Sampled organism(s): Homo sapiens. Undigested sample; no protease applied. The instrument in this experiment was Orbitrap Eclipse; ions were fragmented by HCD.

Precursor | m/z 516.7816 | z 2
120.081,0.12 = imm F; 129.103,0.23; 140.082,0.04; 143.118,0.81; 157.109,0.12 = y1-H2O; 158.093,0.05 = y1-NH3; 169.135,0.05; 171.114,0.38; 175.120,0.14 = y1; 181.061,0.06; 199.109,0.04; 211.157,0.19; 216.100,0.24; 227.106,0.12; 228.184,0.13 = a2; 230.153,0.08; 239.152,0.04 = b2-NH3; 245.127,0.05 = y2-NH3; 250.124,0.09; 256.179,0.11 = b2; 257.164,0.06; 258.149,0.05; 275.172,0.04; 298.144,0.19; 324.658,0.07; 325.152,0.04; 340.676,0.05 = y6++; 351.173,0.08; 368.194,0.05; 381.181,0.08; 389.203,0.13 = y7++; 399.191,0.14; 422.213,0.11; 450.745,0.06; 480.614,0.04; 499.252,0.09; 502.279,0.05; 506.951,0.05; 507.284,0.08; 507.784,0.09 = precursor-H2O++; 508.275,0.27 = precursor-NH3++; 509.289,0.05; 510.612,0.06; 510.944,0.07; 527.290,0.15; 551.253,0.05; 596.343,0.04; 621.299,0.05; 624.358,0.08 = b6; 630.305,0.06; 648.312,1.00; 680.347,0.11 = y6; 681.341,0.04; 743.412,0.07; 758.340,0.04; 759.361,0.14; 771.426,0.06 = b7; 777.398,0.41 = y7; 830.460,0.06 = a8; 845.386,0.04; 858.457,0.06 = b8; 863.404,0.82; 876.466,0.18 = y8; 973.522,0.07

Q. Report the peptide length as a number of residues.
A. The peptide has 9 residues.

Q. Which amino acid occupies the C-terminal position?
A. That is arginine (R).

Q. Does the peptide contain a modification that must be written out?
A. The answer is no.

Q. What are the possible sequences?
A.
1) RVPPSSFSR 99%

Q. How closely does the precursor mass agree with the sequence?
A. Since the calculated m/z is 516.7829, the error works out to -2.5 ppm.

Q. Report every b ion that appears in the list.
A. b2, b6, b7 and b8.

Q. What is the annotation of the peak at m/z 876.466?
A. The peak at m/z 876.466 is assigned to y8, which represents the last 8 residues (VPPSSFSR), charge 1+.

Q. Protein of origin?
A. Opiorphin prepropeptide (OPRPN, Q99935), residues 69 to 77.